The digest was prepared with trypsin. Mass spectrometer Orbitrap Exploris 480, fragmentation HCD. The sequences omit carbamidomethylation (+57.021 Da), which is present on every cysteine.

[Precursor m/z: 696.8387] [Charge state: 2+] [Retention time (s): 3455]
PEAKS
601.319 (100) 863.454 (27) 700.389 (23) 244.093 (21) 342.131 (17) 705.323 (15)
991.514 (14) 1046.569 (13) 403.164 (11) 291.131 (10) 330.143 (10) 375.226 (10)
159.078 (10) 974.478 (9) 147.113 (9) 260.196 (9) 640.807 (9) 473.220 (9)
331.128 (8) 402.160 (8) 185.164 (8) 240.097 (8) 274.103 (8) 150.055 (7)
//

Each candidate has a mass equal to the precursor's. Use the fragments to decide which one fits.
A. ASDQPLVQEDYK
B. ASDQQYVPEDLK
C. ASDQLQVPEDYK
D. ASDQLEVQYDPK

Option B: ASDQQYVPEDLK.

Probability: 99%
Ions assigned: 147.11 = y1 | 159.08 = b2 | 244.09 = internal-DQ | 260.20 = y2 | 274.10 = b3 | 342.13 = internal-PED | 375.23 = y3 | 402.16 = b4 | 601.32 = y5 | 700.39 = y6 | 863.45 = y7 | 974.48 = y8-NH3 | 991.51 = y8